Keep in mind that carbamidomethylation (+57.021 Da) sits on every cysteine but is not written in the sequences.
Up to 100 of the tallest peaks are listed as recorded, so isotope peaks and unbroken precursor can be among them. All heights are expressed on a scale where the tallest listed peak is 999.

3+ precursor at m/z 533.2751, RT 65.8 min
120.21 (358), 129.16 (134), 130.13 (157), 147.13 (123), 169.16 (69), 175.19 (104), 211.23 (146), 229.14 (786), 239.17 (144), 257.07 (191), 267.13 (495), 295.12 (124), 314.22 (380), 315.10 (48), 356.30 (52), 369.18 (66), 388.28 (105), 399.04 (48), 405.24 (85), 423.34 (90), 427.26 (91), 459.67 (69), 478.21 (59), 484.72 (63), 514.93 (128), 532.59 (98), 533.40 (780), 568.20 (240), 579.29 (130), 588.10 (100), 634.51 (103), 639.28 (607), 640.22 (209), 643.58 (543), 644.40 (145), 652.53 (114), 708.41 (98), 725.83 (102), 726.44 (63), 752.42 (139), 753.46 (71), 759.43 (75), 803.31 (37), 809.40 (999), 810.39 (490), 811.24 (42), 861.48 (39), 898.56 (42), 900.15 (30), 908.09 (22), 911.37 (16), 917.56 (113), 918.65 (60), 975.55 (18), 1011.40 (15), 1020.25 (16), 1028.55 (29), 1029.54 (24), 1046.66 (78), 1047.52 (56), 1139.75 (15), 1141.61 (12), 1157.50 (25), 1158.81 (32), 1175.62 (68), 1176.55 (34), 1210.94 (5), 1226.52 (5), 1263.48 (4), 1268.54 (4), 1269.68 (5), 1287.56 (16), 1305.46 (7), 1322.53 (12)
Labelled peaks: y1 = 147.13, y3 = 388.28, y6 = 759.43, y8 = 917.56, y9 = 1046.66, y10 = 1175.62, y10 2+ = 588.10, y11 2+ = 652.53, y12 2+ = 725.83, b2 = 295.12, b3 = 423.34, b8 2+ = 484.72, y1-H2O = 129.16, y1-NH3 = 130.13, y9-H2O = 1028.55, y9-H2O 2+ = 514.93, y10-H2O 2+ = 579.29, y11-H2O 2+ = 643.58, b3-H2O = 405.24, a2 = 267.13, immonium F = 120.21, y8 iso1 = 918.65, y9-H2O iso1 = 1029.54, y9 iso1 = 1047.52, y10 iso1 = 1176.55
Plausible peptides:
  FFQEEGTEELKLK (prob. 99%)
Molecular formula: C73H112N16O24; Calculated mass: 1596.8035 Da; Mass error: -0.0 ppm; Backbone bonds with an ion: 9 of 12; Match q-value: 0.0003; Neutral mass: 1596.803 Da

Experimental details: The sample was obtained from Danio rerio. Recorded for this sample: material: extracellular vesicles. The digestion used trypsin. Peptides were fragmented with HCD and the spectra were recorded on LTQ Orbitrap. Low-resolution MS/MS; allow 0.5 m/z on fragment masses.